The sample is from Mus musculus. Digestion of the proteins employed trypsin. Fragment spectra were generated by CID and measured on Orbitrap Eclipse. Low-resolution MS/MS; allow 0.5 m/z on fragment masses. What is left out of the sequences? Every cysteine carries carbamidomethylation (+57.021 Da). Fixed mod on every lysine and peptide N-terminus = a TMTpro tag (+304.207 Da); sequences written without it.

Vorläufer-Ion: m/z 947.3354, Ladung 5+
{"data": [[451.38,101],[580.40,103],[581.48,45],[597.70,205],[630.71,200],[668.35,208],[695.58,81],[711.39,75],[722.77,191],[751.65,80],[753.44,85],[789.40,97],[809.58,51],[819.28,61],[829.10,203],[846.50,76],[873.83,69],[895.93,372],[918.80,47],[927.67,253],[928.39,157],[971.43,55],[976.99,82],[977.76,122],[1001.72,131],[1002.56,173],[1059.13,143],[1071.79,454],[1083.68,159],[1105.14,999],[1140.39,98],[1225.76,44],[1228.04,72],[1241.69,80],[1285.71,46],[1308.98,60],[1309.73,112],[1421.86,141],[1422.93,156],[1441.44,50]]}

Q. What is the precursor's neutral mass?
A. The m/z less the proton mass (1.00728), all multiplied by 5, is 4731.641 Da.

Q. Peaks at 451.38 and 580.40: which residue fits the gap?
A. The gap amounts to 129.02; the matching residue is glutamate (E) at residue mass 129.04.

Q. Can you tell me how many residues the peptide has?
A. 31 residues in total.

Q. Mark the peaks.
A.
y1 +K 451.38
y2 +E 580.40
y4 +TQ 809.58
y8 1225.76
y10 +PV 1421.86
y10++ 711.39
y11++ +K 927.67
y14++ +YYV 1140.39
y19++ 1422.93
b8++ 753.44
b9++ +A 789.40
b11++ +NV 895.93
b13++ +VL 1001.72
b17++ 1228.04
b18++ +Y 1309.73
b21+++ +YVK 1105.14
y2 13C 581.48

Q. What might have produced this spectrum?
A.
- IKVSVEQIANVVLYSSDYYVKPVASEETQEK, 99%

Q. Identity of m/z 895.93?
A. The signal at m/z 895.93 is annotated b11++: the first 11 residues (IKVSVEQIANV), charge 2+.

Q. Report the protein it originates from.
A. S-arrestin (Sag, P20443), residues 238 to 268.

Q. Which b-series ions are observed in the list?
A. b8, b9, b11, b13, b17, b18 and b21.

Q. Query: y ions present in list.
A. y1, y2, y4, y8, y10, y11, y14 and y19.